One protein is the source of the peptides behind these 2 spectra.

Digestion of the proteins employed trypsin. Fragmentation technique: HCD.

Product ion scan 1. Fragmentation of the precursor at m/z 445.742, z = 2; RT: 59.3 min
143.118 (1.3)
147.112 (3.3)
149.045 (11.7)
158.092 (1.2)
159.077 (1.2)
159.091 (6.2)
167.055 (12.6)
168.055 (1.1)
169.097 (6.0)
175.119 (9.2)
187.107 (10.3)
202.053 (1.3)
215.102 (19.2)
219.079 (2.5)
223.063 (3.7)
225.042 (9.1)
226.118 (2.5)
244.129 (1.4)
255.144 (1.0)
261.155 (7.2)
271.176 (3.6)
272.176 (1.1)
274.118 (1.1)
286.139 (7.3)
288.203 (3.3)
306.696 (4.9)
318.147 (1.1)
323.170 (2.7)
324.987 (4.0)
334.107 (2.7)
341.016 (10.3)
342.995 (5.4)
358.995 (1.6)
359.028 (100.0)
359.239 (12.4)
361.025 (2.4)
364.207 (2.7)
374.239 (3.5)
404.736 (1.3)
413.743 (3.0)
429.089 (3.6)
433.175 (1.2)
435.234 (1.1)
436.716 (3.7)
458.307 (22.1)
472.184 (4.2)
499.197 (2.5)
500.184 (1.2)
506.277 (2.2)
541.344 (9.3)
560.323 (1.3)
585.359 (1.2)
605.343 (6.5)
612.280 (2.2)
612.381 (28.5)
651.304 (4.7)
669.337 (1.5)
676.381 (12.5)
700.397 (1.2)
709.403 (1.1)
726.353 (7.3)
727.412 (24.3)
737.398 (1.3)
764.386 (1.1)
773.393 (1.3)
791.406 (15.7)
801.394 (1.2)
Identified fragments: 175.119 [y1 +R]; 288.203 [y2 +L]; 359.239 [y3 +A]; 458.307 [y4 +V]; 605.343 [y5 +M[Oxidation]]; 676.381 [y6 +A]; 791.406 [y7 +D]; 215.102 [b2 +VD]; 286.139 [b3 +A]; 433.175 [b4 +M[Oxidation]]; 158.092 [y1-NH3]; 271.176 [y2-NH3]; 541.344 [y5-CH4SO]; 612.381 [y6-CH4SO]; 727.412 [y7-CH4SO]; 773.393 [y7-H2O]; 187.107 [a2]; 413.743 [precursor-CH4SO 2+]; 318.147 [AM[Oxidation]V internal]; 334.107 [DAM[Oxidation] internal]
Assignment: VDAM[Oxidation]VALR
Probability correct: 99%

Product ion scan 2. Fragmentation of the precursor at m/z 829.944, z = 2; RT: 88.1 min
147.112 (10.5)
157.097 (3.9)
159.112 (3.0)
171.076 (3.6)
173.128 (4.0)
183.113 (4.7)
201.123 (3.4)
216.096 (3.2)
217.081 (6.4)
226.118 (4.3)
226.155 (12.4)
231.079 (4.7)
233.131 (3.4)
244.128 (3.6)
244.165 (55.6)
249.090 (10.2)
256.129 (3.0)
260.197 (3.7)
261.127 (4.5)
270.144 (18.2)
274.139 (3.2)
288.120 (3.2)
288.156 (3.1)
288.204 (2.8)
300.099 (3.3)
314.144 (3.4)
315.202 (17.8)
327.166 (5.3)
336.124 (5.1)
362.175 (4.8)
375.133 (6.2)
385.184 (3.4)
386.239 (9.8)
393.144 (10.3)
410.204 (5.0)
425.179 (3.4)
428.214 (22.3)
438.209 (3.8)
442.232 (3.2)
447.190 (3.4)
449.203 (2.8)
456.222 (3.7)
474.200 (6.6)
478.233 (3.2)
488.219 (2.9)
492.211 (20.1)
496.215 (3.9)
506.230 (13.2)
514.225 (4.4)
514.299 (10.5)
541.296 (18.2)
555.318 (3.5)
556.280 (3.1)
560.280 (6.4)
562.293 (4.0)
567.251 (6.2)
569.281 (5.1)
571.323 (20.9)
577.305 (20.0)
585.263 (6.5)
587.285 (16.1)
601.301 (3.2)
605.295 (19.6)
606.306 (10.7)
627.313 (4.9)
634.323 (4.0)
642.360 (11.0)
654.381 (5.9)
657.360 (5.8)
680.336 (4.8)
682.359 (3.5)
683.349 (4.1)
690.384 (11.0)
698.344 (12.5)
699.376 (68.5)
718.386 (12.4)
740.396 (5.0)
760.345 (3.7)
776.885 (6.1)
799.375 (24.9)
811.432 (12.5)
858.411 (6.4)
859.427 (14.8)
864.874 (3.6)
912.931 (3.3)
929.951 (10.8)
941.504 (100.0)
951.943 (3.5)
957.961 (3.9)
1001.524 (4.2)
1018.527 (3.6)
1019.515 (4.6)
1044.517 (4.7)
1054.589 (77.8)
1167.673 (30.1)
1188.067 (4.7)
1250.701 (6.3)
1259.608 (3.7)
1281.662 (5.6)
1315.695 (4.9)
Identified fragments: 147.112 [y1 +K]; 244.165 [y2 +P]; 315.202 [y3 +A]; 386.239 [y4 +A]; 514.299 [y6 +GA]; 571.323 [y7 +G]; 642.360 [y8 +A]; 699.376 [y9 +G]; 941.504 [y11 +LE]; 1054.589 [y12 +I]; 1167.673 [y13 +I]; 157.097 [b2 +VG]; 244.128 [b3 +S]; 492.211 [b5 +TM[Oxidation]]; 605.295 [b6 +I]; 718.386 [b7 +I]; 226.155 [y2-H2O]; 1250.701 [y14-CH4SO]; 226.118 [b3-H2O]; 327.166 [b4-H2O]; 428.214 [b5-CH4SO]; 474.200 [b5-H2O]; 541.296 [b6-CH4SO]; 587.285 [b6-H2O]; 654.381 [b7-CH4SO]; 690.384 [a7]; 231.079 [TM[Oxidation]-H2O internal]; 233.131 [M[Oxidation]I-CO internal]; 249.090 [TM[Oxidation] internal]; 261.127 [M[Oxidation]I internal]; 336.124 [STM[Oxidation] internal]; 362.175 [TM[Oxidation]I internal]; 393.144 [GSTM[Oxidation] internal]; 449.203 [STM[Oxidation]I internal]
Assignment: VGSTM[Oxidation]IILEGAGGAAAPK
Probability correct: 99%

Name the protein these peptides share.
Dihydrolipoamide acetyltransferase component of pyruvate dehydrogenase complex (B9G79_14600, A0A1Z3NB79, Bdellovibrio bacteriovorus).

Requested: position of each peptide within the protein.
VGSTMIILEGAGGAAAPK (186-203), VDAMVALR (349-356).

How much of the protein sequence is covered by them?
Of the 546 residues in the protein, the peptides cover 26, or 5%.